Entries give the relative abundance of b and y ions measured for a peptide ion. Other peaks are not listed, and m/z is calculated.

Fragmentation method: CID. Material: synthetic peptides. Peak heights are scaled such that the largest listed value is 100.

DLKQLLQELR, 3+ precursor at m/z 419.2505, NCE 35
BEGIN PEAKS
144.605/1 (y2^2)
175.119/5 (y1)
179.110/1 (b3^2)
209.126/1 (y3^2)
229.118/11 (b2)
243.140/1 (b4^2)
273.156/29 (y4^2)
288.203/19 (y2)
299.682/4 (b5^2)
329.698/8 (y5^2)
356.224/47 (b6^2)
357.213/25 (b3)
386.240/1 (y6^2)
417.246/1 (y3)
450.269/2 (y7^2)
484.774/3 (b8^2)
485.272/5 (b4)
514.317/87 (y8^2)
541.316/1 (b9^2)
545.304/100 (y4)
570.859/1 (y9^2)
598.356/46 (b5)
658.388/3 (y5)
711.440/10 (b6)
771.472/1 (y6)
839.499/1 (b7)
899.531/1 (y7)
968.541/1 (b8)
END PEAKS

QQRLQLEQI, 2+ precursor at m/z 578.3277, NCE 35
BEGIN PEAKS
257.124/2 (b2)
260.160/19 (y2)
384.230/1 (b6^2)
389.203/11 (y3)
413.226/7 (b3)
448.751/11 (b7^2)
450.269/1 (y7^2)
502.287/17 (y4)
512.780/100 (b8^2)
514.298/2 (y8^2)
526.310/6 (b4)
630.346/6 (y5)
654.368/21 (b5)
743.430/4 (y6)
767.452/23 (b6)
896.495/35 (b7)
899.531/6 (y7)
1024.553/2 (b8)
1027.589/1 (y8)
END PEAKS

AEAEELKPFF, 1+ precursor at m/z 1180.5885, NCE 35
BEGIN PEAKS
401.167/6 (b4)
410.207/7 (y3)
530.209/19 (b5)
538.302/22 (y4)
643.293/100 (b6)
651.386/12 (y5)
771.388/23 (b7)
780.429/6 (y6)
868.441/11 (b8)
909.472/2 (y7)
980.509/22 (y8)
1015.509/29 (b9)
1109.551/1 (y9)
END PEAKS

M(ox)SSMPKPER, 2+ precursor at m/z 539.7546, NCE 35
BEGIN PEAKS
175.119/8 (y1)
235.075/19 (b2)
265.158/1 (y4^2)
304.162/16 (y2)
313.685/6 (y5^2)
322.107/10 (b3)
339.651/1 (b6^2)
379.205/3 (y6^2)
401.214/39 (y3)
422.721/10 (y7^2)
453.147/7 (b4)
466.237/3 (y8^2)
529.309/4 (y4)
550.200/1 (b5)
626.362/100 (y5)
678.295/3 (b6)
757.403/18 (y6)
775.348/1 (b7)
844.435/13 (y7)
904.390/10 (b8)
931.467/4 (y8)
END PEAKS

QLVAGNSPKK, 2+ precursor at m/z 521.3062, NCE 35
BEGIN PEAKS
147.113/1 (y1)
242.150/25 (b2)
275.208/8 (y2)
287.171/2 (y5^2)
315.682/4 (y6^2)
341.218/20 (b3)
351.201/5 (y7^2)
372.261/9 (y3)
400.735/24 (y8^2)
412.255/15 (b4)
448.253/15 (b9^2)
457.277/18 (y9^2)
459.293/10 (y4)
469.277/18 (b5)
573.336/6 (y5)
583.320/9 (b6)
630.357/8 (y6)
670.352/7 (b7)
701.394/85 (y7)
767.405/2 (b8)
800.462/100 (y8)
895.500/17 (b9)
913.547/8 (y9)
END PEAKS

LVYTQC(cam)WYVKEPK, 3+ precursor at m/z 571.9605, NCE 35
BEGIN PEAKS
187.108/1 (y3^2)
213.160/6 (b2)
244.166/1 (y2)
251.155/1 (y4^2)
373.208/1 (y3)
376.223/1 (b3)
382.221/1 (y6^2)
475.261/1 (y7^2)
477.271/1 (b4)
501.303/5 (y4)
555.276/4 (y8^2)
600.372/1 (y5)
605.329/1 (b5)
619.305/2 (y9^2)
669.829/9 (y10^2)
671.337/2 (b10^2)
735.858/2 (b11^2)
751.361/100 (y11^2)
763.435/1 (y6)
765.360/1 (b6)
784.384/1 (b12^2)
800.895/4 (y12^2)
949.514/1 (y7)
951.439/1 (b7)
1114.503/1 (b8)
1213.571/1 (b9)
1341.666/1 (b10)
END PEAKS

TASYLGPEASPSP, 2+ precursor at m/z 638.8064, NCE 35
BEGIN PEAKS
203.103/3 (y2)
260.124/4 (b3)
300.155/17 (y3)
387.187/42 (y4)
423.187/8 (b4)
458.225/13 (y5)
536.271/55 (b5)
587.267/4 (y6)
593.293/18 (b6)
684.320/27 (y7)
690.346/2 (b7)
741.341/100 (y8)
819.388/30 (b8)
854.425/36 (y9)
890.425/61 (b9)
977.457/52 (b10)
1017.489/12 (y10)
1074.510/3 (b11)
1104.521/2 (y11)
1161.542/55 (b12)
1175.558/1 (y12)
END PEAKS

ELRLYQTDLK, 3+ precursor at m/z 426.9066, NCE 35
BEGIN PEAKS
130.602/1 (y2^2)
147.113/2 (y1)
188.116/1 (y3^2)
200.121/1 (b3^2)
238.639/6 (y4^2)
243.134/2 (b2)
256.663/1 (b4^2)
260.197/36 (y2)
302.669/19 (y5^2)
338.195/6 (b5^2)
375.224/14 (y3)
384.200/8 (y6^2)
399.235/2 (b3)
402.224/5 (b6^2)
440.742/1 (y7^2)
452.748/1 (b7^2)
476.271/100 (y4)
510.261/19 (b8^2)
512.319/1 (b4)
518.793/5 (y8^2)
566.803/1 (b9^2)
575.335/1 (y9^2)
604.330/65 (y5)
675.382/5 (b5)
767.393/2 (y6)
803.441/1 (b6)
880.477/1 (y7)
904.489/1 (b7)
1019.516/1 (b8)
1036.579/1 (y8)
END PEAKS

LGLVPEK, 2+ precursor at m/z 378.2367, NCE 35
BEGIN PEAKS
147.113/11 (y1)
171.113/39 (b2)
236.642/1 (y4^2)
276.155/4 (y2)
284.197/45 (b3)
293.184/7 (y5^2)
321.695/1 (y6^2)
373.208/35 (y3)
383.265/10 (b4)
472.277/63 (y4)
480.318/1 (b5)
585.361/100 (y5)
609.361/5 (b6)
642.382/99 (y6)
END PEAKS

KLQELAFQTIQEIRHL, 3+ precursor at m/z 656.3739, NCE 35
BEGIN PEAKS
213.135/1 (y3^2)
242.186/4 (b2)
250.147/1 (b4^2)
269.161/11 (y2)
334.198/1 (y5^2)
342.208/2 (b6^2)
370.245/3 (b3)
398.227/7 (y6^2)
415.742/2 (b7^2)
425.262/21 (y3)
454.769/9 (y7^2)
479.771/1 (b8^2)
499.287/6 (b4)
505.293/7 (y8^2)
530.295/16 (b9^2)
538.346/26 (y4)
569.322/9 (y9^2)
586.837/3 (b10^2)
642.857/9 (y10^2)
667.389/31 (y5)
678.375/12 (y11^2)
683.409/27 (b6)
715.388/7 (b12^2)
734.917/17 (y12^2)
771.930/1 (b13^2)
795.447/87 (y6)
799.438/25 (y13^2)
830.477/17 (b7)
849.981/61 (b14^2)
863.468/56 (y14^2)
908.531/17 (y7)
918.510/26 (b15^2)
920.010/100 (y15^2)
958.536/11 (b8)
1009.579/15 (y8)
1059.583/18 (b9)
1137.637/3 (y9)
1172.667/6 (b10)
1284.706/2 (y10)
1300.726/1 (b11)
1355.743/1 (y11)
1429.769/1 (b12)
1468.827/1 (y12)
1542.853/1 (b13)
1597.870/1 (y13)
1698.954/1 (b14)
END PEAKS

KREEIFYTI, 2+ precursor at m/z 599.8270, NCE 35
BEGIN PEAKS
233.150/32 (y2)
272.148/2 (b4^2)
285.203/3 (b2)
396.213/13 (y3)
402.224/4 (b6^2)
414.246/7 (b3)
483.756/28 (b7^2)
534.280/100 (b8^2)
535.779/7 (y8^2)
543.281/56 (y4)
543.289/56 (b4)
656.365/40 (y5)
656.373/40 (b5)
785.408/6 (y6)
803.441/52 (b6)
914.451/2 (y7)
966.504/82 (b7)
1067.552/6 (b8)
1070.552/5 (y8)
END PEAKS

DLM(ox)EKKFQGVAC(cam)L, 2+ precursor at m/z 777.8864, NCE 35
BEGIN PEAKS
229.118/3 (b2)
292.133/19 (y2)
363.170/17 (y3)
376.154/11 (b3)
381.197/1 (b6^2)
454.731/1 (b7^2)
462.238/2 (y4)
505.196/9 (b4)
519.260/16 (y5)
525.792/3 (y9^2)
547.271/2 (b9^2)
590.313/5 (y10^2)
596.805/5 (b10^2)
632.324/20 (b11^2)
633.291/5 (b5)
647.318/16 (y6)
663.831/26 (y11^2)
712.339/20 (b12^2)
720.373/100 (y12^2)
761.386/15 (b6)
794.387/10 (y7)
908.455/13 (b7)
922.482/32 (y8)
1036.513/30 (b8)
1050.576/26 (y9)
1093.535/6 (b9)
1179.619/15 (y10)
1192.603/39 (b10)
1263.640/21 (b11)
1326.654/2 (y11)
1423.671/1 (b12)
1439.739/1 (y12)
END PEAKS

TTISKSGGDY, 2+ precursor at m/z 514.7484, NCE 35
BEGIN PEAKS
182.081/4 (y1)
203.103/28 (b2)
297.108/1 (y2)
313.643/1 (y6^2)
316.187/4 (b3)
338.187/1 (b7^2)
354.130/1 (y3)
357.159/1 (y7^2)
366.698/1 (b8^2)
403.219/6 (b4)
411.151/1 (y4)
413.701/20 (y8^2)
424.211/7 (b9^2)
464.225/3 (y9^2)
498.183/7 (y5)
531.314/2 (b5)
618.346/1 (b6)
626.278/11 (y6)
675.367/2 (b7)
713.310/58 (y7)
732.389/1 (b8)
826.394/100 (y8)
847.416/10 (b9)
927.442/1 (y9)
END PEAKS

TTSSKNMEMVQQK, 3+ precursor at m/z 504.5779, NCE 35
BEGIN PEAKS
147.113/1 (y1)
203.103/9 (b2)
251.653/1 (y4^2)
253.134/1 (b5^2)
275.171/1 (y2)
317.173/2 (y5^2)
375.676/1 (b7^2)
377.167/1 (b4)
403.230/3 (y3)
440.197/6 (b8^2)
502.298/1 (y4)
555.252/8 (b10^2)
568.284/1 (y9^2)
611.800/5 (y10^2)
619.281/13 (b11^2)
619.305/13 (b6)
633.339/8 (y5)
655.316/100 (y11^2)
683.310/4 (b12^2)
705.839/2 (y12^2)
750.345/1 (b7)
762.381/2 (y6)
879.388/1 (b8)
893.422/1 (y7)
1010.428/1 (b9)
1109.497/1 (b10)
END PEAKS